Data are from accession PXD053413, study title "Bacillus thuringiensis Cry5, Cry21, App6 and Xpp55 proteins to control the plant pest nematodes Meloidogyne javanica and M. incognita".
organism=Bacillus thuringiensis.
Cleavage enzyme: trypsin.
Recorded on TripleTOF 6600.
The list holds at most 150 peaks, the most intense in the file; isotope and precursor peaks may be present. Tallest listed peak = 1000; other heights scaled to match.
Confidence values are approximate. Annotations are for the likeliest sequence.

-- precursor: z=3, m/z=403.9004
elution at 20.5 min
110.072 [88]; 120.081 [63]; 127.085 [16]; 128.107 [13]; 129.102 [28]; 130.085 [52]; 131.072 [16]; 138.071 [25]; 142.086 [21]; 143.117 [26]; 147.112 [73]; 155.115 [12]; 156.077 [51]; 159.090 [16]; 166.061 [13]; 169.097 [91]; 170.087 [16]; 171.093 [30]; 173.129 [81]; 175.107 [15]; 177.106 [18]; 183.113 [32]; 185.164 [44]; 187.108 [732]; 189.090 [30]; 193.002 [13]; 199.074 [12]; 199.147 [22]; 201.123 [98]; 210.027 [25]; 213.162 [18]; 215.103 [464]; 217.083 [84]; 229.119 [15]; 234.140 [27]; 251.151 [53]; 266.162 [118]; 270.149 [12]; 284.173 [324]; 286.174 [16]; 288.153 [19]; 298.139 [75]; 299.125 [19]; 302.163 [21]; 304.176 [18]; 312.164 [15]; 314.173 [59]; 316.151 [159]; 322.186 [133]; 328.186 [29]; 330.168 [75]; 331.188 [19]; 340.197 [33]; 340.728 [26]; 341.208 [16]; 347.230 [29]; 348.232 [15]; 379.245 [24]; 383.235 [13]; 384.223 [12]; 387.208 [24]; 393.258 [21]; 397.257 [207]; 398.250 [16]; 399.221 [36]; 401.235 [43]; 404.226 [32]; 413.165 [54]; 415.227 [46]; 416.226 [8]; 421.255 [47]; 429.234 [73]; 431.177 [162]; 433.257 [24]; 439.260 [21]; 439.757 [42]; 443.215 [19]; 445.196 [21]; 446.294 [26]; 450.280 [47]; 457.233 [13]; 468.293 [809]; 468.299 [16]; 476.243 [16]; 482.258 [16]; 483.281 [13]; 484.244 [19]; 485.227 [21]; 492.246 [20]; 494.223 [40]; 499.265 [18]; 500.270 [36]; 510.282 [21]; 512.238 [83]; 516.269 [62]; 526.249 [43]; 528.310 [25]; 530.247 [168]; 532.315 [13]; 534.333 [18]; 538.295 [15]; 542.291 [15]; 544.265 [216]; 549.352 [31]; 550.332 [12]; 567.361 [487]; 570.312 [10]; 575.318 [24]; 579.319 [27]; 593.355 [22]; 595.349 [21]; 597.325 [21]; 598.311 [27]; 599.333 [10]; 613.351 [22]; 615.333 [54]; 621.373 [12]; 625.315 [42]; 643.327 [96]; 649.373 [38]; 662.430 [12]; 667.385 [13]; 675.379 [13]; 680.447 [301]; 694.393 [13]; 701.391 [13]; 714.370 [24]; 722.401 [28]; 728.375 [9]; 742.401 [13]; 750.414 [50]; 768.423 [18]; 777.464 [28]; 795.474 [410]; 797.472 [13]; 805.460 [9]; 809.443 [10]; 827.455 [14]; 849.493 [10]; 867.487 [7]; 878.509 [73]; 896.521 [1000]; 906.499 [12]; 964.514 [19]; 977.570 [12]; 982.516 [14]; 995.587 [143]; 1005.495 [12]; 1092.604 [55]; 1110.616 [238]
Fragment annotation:
immonium H	110.07
y1-H2O	129.10
y1-NH3	130.09
y1	147.11
internal VT-CO	173.13
internal VT-H2O	183.11
internal LV-CO	185.16
a2	187.11
internal VT	201.12
internal LV	213.16
b2	215.10
internal TD	217.08
internal DL	229.12
internal LH	251.15
y2-H2O	266.16
y2	284.17
a3	286.17
internal DVT-H2O	298.14
b3	314.17
internal DVT	316.15
internal ALH	322.19
internal DLV	328.19
internal TDL	330.17
y6^2	340.73
y3-H2O	379.25
y3	397.26
internal VALH	421.26
internal VTDL	429.23
internal DVTD	431.18
y8-H2O^2	439.76
y4-H2O	450.28
y4	468.29
b5-H2O	512.24
b5	530.25
y5-NH3	550.33
y5	567.36
a6	615.33
b6-H2O	625.32
b6	643.33
y6	680.45
b7	742.40
y7-H2O	777.46
y7	795.47
y8-H2O	878.51
y8	896.52
y9-H2O	977.57
y9	995.59
y10-H2O	1092.60
y10	1110.62
Proposed sequence: VDVTDLVALHK
Confidence: confident
Modified residues: none; Chemical formula: C54H92N14O17; Precursor mass error: +2.4 ppm; Intensity explained: 75%; Bond coverage: 10 of 10; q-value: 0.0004; Precursor neutral mass: 1208.679 Da